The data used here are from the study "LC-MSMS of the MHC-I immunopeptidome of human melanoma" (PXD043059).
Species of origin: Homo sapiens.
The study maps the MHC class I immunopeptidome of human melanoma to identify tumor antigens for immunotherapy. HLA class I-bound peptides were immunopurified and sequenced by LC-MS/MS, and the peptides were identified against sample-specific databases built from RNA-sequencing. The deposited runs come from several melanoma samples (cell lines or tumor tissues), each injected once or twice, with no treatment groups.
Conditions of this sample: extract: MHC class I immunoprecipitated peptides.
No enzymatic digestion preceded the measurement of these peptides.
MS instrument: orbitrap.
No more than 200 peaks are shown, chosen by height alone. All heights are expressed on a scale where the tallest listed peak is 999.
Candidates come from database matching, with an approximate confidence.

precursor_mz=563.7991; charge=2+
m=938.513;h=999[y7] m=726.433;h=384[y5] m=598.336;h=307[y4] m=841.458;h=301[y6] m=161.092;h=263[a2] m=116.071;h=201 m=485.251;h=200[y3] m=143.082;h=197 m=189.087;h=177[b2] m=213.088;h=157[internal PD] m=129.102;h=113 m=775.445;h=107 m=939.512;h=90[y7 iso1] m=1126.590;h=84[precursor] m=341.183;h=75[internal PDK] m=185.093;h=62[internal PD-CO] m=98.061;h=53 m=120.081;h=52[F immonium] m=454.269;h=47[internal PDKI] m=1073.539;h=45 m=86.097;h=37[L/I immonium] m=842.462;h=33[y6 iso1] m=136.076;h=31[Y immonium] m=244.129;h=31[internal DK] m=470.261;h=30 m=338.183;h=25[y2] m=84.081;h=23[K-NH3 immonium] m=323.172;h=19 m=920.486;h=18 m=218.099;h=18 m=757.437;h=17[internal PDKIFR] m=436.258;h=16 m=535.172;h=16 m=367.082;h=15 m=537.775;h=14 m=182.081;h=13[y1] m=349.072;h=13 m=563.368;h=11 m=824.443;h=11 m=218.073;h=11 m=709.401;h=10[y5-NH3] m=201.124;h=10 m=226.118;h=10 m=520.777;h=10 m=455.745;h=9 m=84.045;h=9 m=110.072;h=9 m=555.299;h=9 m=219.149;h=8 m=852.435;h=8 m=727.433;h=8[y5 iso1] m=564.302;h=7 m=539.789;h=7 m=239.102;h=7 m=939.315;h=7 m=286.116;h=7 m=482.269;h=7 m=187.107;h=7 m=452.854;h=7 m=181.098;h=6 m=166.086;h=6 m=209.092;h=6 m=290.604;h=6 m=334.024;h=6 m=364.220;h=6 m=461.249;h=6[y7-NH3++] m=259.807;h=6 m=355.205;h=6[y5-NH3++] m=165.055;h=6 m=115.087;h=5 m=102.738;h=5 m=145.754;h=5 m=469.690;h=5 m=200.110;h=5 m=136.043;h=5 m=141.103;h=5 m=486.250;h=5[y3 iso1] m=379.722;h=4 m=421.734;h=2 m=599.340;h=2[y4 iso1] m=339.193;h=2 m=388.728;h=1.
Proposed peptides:
1. STPDKIFRY (secure)
Modified residues: none; Monoisotopic mass: 1125.5819 Da; Bonds covered: 7 of 8; Protein match: Calcium uptake protein 1, mitochondrial (MICU1, Q9BPX6); Measured neutral mass: 1125.584 Da